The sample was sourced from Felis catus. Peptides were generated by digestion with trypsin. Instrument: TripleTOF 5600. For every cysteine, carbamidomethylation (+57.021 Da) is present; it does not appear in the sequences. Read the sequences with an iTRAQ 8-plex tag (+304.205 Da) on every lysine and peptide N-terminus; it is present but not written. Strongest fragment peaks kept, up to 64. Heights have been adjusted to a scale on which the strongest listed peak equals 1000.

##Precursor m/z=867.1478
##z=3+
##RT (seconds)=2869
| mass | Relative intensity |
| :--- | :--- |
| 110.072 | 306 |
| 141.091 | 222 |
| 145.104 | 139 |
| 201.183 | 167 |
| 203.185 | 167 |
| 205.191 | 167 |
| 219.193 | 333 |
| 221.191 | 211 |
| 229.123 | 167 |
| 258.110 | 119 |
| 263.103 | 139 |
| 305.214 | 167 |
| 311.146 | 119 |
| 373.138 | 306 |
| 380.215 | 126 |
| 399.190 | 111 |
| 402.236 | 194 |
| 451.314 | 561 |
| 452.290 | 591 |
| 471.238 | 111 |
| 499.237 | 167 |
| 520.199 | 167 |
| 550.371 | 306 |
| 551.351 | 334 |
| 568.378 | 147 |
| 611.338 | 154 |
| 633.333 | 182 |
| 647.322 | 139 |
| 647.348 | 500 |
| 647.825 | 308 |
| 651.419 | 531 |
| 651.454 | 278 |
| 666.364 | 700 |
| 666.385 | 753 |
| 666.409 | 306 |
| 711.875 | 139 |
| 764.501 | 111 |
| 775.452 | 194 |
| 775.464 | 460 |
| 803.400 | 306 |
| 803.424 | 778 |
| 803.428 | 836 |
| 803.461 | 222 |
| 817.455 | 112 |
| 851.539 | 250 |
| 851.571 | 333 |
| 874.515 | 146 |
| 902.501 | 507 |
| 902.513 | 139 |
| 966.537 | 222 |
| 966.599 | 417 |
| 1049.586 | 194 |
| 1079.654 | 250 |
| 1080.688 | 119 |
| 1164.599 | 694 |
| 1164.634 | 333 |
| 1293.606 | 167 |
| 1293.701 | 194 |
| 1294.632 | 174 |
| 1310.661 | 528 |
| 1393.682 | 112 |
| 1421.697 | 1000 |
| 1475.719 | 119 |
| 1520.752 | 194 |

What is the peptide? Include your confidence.
FVDHVFDEQVIDSLTVK
Chance of being right: 99%

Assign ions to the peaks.
| m/z | ion |
|---|---|
| 110.072 | immonium H |
| 305.214 | whole tag |
| 451.314 | y1 |
| 452.290 | b1 |
| 520.199 | internal FDEQ |
| 551.351 | b2 |
| 647.322 | b8 2+ |
| 666.385 | b3 |
| 803.428 | b4 |
| 851.539 | y5 |
| 902.501 | b5 |
| 1049.586 | b6 |
| 1079.654 | y7 |
| 1164.599 | b7 |
| 1421.697 | b9 |
| 1520.752 | b10 |